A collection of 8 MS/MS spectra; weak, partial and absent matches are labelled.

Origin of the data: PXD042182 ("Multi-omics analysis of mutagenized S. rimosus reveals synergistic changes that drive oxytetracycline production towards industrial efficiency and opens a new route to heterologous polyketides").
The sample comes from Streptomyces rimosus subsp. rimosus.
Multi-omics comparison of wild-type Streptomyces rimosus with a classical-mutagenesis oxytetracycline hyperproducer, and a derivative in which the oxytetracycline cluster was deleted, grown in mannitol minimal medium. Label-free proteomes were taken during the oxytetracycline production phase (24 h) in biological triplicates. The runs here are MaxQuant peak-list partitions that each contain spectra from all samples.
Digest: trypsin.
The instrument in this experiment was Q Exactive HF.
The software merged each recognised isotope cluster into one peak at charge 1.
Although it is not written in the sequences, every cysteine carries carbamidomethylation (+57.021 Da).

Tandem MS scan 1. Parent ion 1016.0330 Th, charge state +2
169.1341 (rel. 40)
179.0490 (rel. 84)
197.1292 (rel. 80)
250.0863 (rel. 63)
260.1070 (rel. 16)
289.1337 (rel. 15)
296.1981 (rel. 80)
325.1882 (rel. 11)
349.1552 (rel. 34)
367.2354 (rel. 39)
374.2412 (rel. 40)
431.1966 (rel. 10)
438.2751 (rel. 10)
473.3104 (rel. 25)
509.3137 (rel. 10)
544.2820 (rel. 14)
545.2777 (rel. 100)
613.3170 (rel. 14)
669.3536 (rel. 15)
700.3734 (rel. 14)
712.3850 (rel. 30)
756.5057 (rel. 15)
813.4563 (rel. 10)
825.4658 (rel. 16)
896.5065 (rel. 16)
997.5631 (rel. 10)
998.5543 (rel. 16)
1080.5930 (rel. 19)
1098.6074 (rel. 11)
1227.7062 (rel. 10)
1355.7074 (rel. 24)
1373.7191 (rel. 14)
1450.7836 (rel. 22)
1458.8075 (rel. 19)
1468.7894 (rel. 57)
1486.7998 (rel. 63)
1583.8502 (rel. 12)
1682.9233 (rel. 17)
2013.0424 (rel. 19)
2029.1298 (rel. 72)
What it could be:
  LGPNYLQIPVNCPYRAR, probability 60%
Matched peaks: b5 = 545.28, y11 = 1373.72, y12 = 1486.80

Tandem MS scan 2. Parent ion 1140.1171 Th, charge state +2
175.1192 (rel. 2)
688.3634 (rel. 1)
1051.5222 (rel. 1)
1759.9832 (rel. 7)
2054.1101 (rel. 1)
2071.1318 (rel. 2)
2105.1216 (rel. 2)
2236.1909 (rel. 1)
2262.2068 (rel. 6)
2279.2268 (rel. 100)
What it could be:
  HAPVDLVVLQRPHEAELAER, probability 90%
Matched peaks: y1 = 175.12, y6 = 688.36, y9 = 1051.52, y15 = 1759.98, y18-NH3 = 2054.11, y18 = 2071.13, b19 = 2105.12, p = 2279.23

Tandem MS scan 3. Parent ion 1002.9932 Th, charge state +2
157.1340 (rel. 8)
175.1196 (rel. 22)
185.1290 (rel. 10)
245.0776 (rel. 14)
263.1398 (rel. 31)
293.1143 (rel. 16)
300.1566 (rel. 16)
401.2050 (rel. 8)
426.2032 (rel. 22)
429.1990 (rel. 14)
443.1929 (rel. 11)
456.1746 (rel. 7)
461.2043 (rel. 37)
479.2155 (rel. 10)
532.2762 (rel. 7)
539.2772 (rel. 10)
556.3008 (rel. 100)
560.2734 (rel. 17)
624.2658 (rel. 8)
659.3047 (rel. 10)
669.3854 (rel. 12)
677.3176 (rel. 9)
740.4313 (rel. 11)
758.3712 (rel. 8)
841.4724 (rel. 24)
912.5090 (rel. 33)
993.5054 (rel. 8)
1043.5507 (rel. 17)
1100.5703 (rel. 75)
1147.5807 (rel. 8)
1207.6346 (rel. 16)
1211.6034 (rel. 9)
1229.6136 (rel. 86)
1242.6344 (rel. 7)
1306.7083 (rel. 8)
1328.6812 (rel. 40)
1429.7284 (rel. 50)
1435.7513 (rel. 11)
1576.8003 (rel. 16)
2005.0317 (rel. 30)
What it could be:
  ALDEFTVEGMATAIPFHR, probability 99%
Matched peaks: a2 = 157.13, y1 = 175.12, b2 = 185.13, DE internal = 245.08, b3 = 300.16, a4 = 401.21, b4 = 429.20, y4-NH3 = 539.28, y4 = 556.30, b6-H2O = 659.30, y5 = 669.39, b6 = 677.32, b7-H2O = 758.37, y7 = 841.47, y8 = 912.51, y9 = 1043.55, y10 = 1100.57, y11-H2O = 1211.60, y11 = 1229.61, y12 = 1328.68, y13 = 1429.73, y14 = 1576.80

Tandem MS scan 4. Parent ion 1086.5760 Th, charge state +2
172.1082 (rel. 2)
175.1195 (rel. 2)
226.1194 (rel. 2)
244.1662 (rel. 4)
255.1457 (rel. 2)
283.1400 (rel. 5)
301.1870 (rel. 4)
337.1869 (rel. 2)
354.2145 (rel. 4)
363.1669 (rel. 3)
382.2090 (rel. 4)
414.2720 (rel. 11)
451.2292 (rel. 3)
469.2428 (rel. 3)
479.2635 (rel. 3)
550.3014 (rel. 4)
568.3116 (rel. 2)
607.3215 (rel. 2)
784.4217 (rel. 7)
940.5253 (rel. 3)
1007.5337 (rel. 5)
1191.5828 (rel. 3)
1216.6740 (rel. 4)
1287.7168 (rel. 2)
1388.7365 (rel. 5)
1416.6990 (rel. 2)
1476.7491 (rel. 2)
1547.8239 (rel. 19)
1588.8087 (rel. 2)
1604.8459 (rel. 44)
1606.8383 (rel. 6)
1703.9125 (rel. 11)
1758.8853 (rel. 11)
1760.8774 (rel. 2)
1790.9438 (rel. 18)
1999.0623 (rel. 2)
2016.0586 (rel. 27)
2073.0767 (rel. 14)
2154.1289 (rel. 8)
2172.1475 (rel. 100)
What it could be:
  VGPGASVGPYAYLRPGTDLGPK, probability 99%
Matched peaks: PGA internal = 226.12, y2 = 244.17, GPGA internal = 283.14, y3 = 301.19, a5 = 354.21, b5 = 382.21, y4 = 414.27, b6-H2O = 451.23, b6 = 469.24, b7-H2O = 550.30, b7 = 568.31, b8-H2O = 607.32, y8 = 784.42, y9 = 940.53, y11 = 1216.67, y12 = 1287.72, b14 = 1388.74, y14 = 1547.82, y15 = 1604.85, y16 = 1703.91, b18 = 1758.89, y17 = 1790.94, y20 = 2016.06, y21 = 2073.08, p = 2172.15

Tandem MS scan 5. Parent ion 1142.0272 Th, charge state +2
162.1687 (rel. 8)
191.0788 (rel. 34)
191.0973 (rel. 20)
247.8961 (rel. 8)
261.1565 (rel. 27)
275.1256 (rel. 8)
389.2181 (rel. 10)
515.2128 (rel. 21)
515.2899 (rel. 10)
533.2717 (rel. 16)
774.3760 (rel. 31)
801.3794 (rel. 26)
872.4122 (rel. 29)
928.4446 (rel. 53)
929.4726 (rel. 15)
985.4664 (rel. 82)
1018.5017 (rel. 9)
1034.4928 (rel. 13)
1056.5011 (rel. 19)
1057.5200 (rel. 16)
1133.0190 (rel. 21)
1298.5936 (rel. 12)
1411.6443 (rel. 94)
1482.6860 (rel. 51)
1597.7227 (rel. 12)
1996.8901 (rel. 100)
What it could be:
  SKAPSTGGDAPEEAGPGPGSGSGAGGK, probability 90%
Matched peaks: y3 = 261.16, y5 = 389.22, PSTGGD internal = 515.21, y7 = 533.27, y10 = 774.38, b9 = 801.38, b10 = 872.41, y12 = 928.44, y13 = 985.47, y14 = 1056.50, p-H2O²⁺ = 1133.02, b14 = 1298.59, y17 = 1411.64, y18 = 1482.69, y19 = 1597.72, y24 = 1996.89

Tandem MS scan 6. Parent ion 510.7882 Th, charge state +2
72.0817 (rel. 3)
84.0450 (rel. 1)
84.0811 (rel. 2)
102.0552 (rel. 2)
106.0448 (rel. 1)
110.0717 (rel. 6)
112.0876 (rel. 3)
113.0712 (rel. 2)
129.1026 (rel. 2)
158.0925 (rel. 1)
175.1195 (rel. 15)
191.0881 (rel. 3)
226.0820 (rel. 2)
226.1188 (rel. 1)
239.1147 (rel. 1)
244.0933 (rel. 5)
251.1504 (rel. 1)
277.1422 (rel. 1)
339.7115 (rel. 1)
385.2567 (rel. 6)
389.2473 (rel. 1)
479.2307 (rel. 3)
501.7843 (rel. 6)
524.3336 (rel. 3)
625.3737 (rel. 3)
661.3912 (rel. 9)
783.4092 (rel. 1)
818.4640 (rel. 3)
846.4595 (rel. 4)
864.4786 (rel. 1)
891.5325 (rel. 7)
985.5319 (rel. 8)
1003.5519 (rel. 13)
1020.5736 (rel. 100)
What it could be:
  ENVHRPIR, probability 99%
Matched peaks: imm. V = 72.08, imm. E-H2O = 84.05, a1 = 102.06, imm. H = 110.07, imm. R-NH3 = 112.09, y1-NH3 = 158.09, y1 = 175.12, b2-H2O = 226.08, b2 = 244.09, y5²⁺ = 339.71, y3 = 385.26, y6²⁺ = 389.25, p-H2O²⁺ = 501.78, y4-NH3 = 524.33, y5-NH3 = 661.39, a7 = 818.46, b7 = 846.46, y7 = 891.53, p = 1020.57

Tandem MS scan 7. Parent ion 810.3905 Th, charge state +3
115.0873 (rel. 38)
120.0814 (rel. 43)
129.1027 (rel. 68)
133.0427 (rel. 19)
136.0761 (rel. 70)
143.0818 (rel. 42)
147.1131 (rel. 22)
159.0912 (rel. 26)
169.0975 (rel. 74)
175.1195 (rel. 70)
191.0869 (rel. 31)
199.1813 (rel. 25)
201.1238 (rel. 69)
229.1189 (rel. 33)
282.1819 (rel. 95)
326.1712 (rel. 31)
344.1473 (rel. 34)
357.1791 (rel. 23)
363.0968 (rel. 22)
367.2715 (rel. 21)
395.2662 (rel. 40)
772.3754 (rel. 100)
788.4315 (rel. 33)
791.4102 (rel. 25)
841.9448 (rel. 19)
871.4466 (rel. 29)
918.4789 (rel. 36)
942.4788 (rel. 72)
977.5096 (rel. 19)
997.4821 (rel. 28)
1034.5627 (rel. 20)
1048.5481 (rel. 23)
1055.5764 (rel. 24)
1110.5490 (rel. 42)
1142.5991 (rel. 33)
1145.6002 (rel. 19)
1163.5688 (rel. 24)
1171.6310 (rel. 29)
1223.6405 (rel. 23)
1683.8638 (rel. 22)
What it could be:
  AAECSDLPLDWHFVGQLQTNK, probability 90%
Matched peaks: a2 = 115.09, imm. F = 120.08, y1-H2O = 129.10, imm. C(cam) = 133.04, b2 = 143.08, y1 = 147.11, imm. W = 159.09, y7 = 788.43, y14²⁺ = 841.94, y9 = 1034.56, y10 = 1171.63

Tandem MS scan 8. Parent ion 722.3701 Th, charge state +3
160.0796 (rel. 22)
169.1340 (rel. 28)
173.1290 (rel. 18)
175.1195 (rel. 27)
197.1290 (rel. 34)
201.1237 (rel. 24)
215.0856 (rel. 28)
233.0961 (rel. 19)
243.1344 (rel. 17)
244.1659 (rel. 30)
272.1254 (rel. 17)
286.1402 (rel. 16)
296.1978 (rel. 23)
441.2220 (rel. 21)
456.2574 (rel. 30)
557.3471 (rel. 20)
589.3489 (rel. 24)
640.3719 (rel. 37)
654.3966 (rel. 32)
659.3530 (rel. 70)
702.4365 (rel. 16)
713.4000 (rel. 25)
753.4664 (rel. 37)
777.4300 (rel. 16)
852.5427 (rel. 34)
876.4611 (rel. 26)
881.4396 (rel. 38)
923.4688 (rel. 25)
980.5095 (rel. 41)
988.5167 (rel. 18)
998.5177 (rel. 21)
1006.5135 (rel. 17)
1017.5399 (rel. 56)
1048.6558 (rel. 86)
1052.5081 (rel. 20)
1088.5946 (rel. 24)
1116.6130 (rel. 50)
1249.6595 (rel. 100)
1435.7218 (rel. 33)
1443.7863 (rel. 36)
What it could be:
  MTVGDIIGEPFDIHPEVAPK, probability 90%
Matched peaks: b2-H2O = 215.09, b2 = 233.10, y2 = 244.17, VGD internal = 272.13, GDI internal = 286.14, y6 = 640.37, y7 = 777.43, y9-NH3 = 988.52, y19²⁺ = 1017.54, y11 = 1249.66, y13 = 1435.72